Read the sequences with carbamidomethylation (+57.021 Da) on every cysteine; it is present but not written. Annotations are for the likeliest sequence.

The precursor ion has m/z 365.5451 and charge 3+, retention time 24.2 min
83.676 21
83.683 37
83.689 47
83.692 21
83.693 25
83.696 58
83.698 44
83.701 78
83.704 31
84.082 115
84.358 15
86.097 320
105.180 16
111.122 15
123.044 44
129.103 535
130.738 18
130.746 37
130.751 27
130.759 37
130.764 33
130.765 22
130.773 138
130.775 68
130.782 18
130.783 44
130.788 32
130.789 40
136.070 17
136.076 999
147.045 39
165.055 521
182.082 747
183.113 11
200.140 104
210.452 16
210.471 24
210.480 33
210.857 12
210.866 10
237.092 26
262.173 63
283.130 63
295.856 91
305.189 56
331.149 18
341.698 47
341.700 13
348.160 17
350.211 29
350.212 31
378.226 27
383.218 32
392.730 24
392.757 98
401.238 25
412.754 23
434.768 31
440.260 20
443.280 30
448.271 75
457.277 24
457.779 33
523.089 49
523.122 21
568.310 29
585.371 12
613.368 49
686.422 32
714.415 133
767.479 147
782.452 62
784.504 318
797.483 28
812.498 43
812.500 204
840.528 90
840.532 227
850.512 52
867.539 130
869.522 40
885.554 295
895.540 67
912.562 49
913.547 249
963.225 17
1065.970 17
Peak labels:
136.08 immonium Y
182.08 y1
86.10 immonium L/I
784.50 a7
885.55 a8
913.55 b8
84.08 immonium K-17
200.14 b2
448.27 b8-18^2
895.54 b8-18
283.13 y2
341.70 b6-17^2
812.50 b7
350.21 b6^2
457.28 b8^2
585.37 b5
183.11 b2-17
ID: AKKKENITY [confident]
Elemental formula: C49H83N13O15
Calculated monoisotopic mass: 1093.6132 Da
Precursor mass error: +0.3 ppm
Matched intensity: 46%
Bond coverage: 5 of 8
Protein match: LINE-1 type transposase domain-containing protein 1 (L1TD1, Q5T7N2)
Species: Homo sapiens
Precursor neutral mass: 1093.613 Da
Stretches of unproven order: A1-K2, K3-E5

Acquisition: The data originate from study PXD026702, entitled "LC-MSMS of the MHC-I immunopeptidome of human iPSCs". The sample originates from Homo sapiens. No protease step here; the peptides were measured undigested. The measurements were made on Q Exactive HF.